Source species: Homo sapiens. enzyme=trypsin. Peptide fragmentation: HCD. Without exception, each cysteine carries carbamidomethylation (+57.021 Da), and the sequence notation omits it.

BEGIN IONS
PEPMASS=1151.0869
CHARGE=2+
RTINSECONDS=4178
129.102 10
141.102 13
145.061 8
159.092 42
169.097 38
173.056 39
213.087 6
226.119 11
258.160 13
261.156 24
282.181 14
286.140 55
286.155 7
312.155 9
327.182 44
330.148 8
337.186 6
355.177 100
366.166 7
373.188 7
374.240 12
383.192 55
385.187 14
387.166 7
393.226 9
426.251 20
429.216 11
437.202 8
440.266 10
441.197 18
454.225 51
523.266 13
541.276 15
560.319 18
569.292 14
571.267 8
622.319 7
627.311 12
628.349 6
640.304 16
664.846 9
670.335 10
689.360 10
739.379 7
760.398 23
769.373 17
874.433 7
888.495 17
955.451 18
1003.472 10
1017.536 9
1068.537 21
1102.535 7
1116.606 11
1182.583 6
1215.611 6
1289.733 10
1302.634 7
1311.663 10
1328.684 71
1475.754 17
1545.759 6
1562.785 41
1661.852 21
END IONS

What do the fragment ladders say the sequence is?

Precursor: m/z 1151.0869; charge: 2+; neutral mass: 2300.159 Da.

For the y series, read from the C-terminus and start from water plus a proton (19.018):
y2 261.156: +242.138 = a gap that may be E + L/I, or K + N (this step gives no order)
y3 374.240: +113.084 = L/I
y4 560.319: +186.079 = W
y5 689.360: +129.041 = E
y6 760.398: +71.038 = A
y7 888.495: +128.097 = K
y8 1017.536: +129.041 = E
y9 1116.606: +99.070 = V
y11 1328.684: +212.078 = a gap that may be D + P (this step gives no order)
y12 1475.754: +147.070 = F
y13 1562.785: +87.031 = S
y14 1661.852: +99.067 = V
The gap from the last y ion to the whole peptide (MH+) is 639.31, which corresponds to a gap that this step does not resolve

b ladder, read from the N-terminal end, beginning with a proton (1.007):
b? 173.056: +172.049 = a gap that may be D + G (this step gives no order)
b? 286.140: +113.084 = L/I
b? 383.192: +97.052 = P
b? 454.225: +71.033 = A
b? 640.304: +186.079 = W
b? 739.379: +99.075 = V

Result: <172.049>LPAWVSF<212.078>VEKAEWL<242.138>, incomplete where a mass is shown. Leu and Ile weigh the same, so both are written L.

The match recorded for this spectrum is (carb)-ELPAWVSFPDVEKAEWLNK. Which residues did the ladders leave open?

172.049: (carb)-E, 172.048 by calculation
212.078: PD, 212.080 by calculation
242.138: NK, 242.138 by calculation
Calculated mass 2300.148 Da; observed 2300.159 Da.

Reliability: 0.99
Interpreted peaks: 261.156 = y2 +NK; 374.240 = y3 +L; 560.319 = y4 +W; 689.360 = y5 +E; 760.398 = y6 +A; 888.495 = y7 +K; 1017.536 = y8 +E; 1116.606 = y9 +V; 1328.684 = y11 +PD; 664.846 = y11^2; 1475.754 = y12 +F; 1562.785 = y13 +S; 1661.852 = y14 +V; 173.056 = b1 +(carb)-E; 286.140 = b2 +L; 383.192 = b3 +P; 454.225 = b4 +A; 640.304 = b5 +W; 739.379 = b6 +V; 129.102 = y1-H2O; 1311.663 = y11-NH3; 1545.759 = y13-NH3; 145.061 = a1; 141.102 = int(PA-CO); 169.097 = int(PA); 213.087 = int(PD); 258.160 = int(WV-CO); 282.181 = int(LPA); 286.155 = int(WV); 312.155 = int(PDV); 355.177 = int(PAW); 373.188 = int(WVS); 387.166 = int(AEW); 429.216 = int(EWL); 441.197 = int(PDVE); 541.276 = int(PAWVS); 569.292 = int(PDVEK); 159.092 = imm(W)